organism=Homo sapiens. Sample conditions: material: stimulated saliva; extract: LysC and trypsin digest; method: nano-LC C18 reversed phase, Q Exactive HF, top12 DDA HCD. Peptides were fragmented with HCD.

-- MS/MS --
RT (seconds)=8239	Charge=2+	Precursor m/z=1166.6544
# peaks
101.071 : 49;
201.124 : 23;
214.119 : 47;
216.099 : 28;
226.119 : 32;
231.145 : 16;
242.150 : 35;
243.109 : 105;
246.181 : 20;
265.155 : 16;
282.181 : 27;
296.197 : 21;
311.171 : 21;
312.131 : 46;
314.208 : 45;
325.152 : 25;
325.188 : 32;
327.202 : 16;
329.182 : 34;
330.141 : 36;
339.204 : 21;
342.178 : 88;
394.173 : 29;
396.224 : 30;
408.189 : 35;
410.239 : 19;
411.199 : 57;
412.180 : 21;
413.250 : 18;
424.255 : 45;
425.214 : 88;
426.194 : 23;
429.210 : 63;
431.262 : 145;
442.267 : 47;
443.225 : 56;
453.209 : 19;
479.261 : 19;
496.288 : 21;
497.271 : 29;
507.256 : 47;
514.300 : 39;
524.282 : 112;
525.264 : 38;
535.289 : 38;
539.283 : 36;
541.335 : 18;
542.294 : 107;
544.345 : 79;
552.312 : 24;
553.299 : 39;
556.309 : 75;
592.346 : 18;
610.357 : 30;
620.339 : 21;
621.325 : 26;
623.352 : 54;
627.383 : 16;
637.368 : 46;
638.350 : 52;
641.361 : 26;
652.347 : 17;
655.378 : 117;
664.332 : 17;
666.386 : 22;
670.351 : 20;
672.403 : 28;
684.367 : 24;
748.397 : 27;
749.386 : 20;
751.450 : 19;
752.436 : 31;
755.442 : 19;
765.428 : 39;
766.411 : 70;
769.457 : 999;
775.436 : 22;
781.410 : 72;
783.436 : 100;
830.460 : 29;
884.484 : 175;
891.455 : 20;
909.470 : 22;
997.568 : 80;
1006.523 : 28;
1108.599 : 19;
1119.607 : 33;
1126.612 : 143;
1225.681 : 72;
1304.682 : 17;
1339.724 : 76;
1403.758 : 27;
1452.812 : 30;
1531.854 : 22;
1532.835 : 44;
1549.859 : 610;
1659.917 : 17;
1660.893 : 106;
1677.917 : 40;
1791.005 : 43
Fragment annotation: y2 246.181, y4 431.262, y5 544.345, y6 672.403, y7 769.457, y8 884.484, y9 997.568, y10 1126.612, y11 1225.681, y12 1339.724, y13 1452.812, y14 1549.859, y14^2 775.436, y15 1677.917, y16 1791.005, b2 214.119, b3 342.178, b4 429.210, b5 542.294, b6 655.378, b7 783.436, b15 1660.893, y4-H2O 413.250, y7-NH3 752.436, y10-H2O 1108.599, y14-H2O 1531.854, y14-NH3 1532.835, y15-H2O 1659.917, y15-H2O^2 830.460, b3-NH3 325.152, b4-H2O 411.199, b4-NH3 412.180, b5-H2O 524.282, b5-NH3 525.264, b6-H2O 637.368, b6-NH3 638.350, b7-H2O 765.428, b7-NH3 766.411, a5 514.300, a6 627.383, a7 755.442, SL internal 201.124, QS internal 216.099, QP internal 226.119, LQ internal 242.150, NQ internal 243.109, SLL-H2O internal 296.197, QSL-H2O internal 311.171, NQS-H2O internal 312.131, SLL internal 314.208, PLN internal 325.188, LNV internal 327.202, QSL internal 329.182, NQS internal 330.141, LQP internal 339.204, PQIG internal 396.224, PLNV internal 424.255, QSLL internal 442.267, NQSL internal 443.225, PLNVE internal 553.299, PQIGQV internal 623.352, PLNVEI internal 666.386, Imm-Q 101.071
Potential peptides:
* VNQSLLQPLNVEIDPQIGQVK: 99%
PTMs: none
Formula: C103H174N28O33
Mass error: +6.2 ppm
Bonds covered: 17 of 20
Measured neutral mass: 2331.294 Da
Order not shown by the fragments: V1-N2, G18-Q19, V20-K21